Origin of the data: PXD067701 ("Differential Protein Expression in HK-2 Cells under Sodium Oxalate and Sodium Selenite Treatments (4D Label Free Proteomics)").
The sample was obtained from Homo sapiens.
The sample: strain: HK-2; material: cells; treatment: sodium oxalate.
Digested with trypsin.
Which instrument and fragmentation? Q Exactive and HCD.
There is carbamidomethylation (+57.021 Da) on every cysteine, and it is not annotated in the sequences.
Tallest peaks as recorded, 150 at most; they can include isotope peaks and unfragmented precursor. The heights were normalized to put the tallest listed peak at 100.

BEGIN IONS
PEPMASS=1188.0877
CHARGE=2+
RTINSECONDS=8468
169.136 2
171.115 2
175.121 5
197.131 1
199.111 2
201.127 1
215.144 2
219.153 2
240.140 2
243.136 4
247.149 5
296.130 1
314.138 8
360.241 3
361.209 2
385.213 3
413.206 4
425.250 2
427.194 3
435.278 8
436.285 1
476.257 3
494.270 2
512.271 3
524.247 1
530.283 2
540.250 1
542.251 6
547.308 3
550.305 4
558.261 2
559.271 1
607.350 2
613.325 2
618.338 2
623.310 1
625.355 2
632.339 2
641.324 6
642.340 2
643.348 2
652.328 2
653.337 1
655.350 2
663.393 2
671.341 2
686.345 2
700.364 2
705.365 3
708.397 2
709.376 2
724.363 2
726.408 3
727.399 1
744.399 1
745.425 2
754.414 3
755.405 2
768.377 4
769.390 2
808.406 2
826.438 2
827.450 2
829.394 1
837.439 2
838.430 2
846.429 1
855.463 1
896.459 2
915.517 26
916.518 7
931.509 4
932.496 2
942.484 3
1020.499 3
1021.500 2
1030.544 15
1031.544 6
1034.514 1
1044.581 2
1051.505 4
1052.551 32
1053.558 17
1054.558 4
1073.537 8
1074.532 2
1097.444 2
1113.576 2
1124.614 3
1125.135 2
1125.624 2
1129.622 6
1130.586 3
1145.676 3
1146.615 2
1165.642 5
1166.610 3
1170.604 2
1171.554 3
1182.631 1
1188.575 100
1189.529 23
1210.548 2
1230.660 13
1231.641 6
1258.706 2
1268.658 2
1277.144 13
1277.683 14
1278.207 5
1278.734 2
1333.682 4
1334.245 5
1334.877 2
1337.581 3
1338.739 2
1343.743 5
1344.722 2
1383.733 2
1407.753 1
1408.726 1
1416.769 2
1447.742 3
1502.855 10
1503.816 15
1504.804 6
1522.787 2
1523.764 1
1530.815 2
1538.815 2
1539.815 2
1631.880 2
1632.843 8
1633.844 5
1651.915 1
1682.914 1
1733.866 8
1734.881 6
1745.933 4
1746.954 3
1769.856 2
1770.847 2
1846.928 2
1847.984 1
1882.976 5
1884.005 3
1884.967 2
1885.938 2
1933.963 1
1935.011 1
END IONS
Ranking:
#1 VFIMDSCDELIPEYLN(deam)FIR (confidence 99%)
Modified residues: deamidation on N16
Chemical formula: C108H163N23O33S2
Mass error: +16.1 ppm
Cleavages seen: 11 of 18
Observed mass: 2374.161 Da
Order not fixed by the main ion series: V1-F2, I3-D5, S6-C7, P12-Y14, F17-I18
Peak annotations: 175.121 = y1 | 219.153 = a2 | 247.149 = b2 | 435.278 = y3 | 436.285 = y3 isotope | 550.305 = y4 | 663.393 = y5 | 1052.551 = y8 | 1053.558 = y8 isotope | 1054.558 = y8 2nd isotope | 1097.444 = b9 | 1165.642 = y9 | 1210.548 = b10 | 1278.734 = y10 | 1407.753 = y11 | 1522.787 = y12 | 1769.856 = y14 | 1770.847 = y14 isotope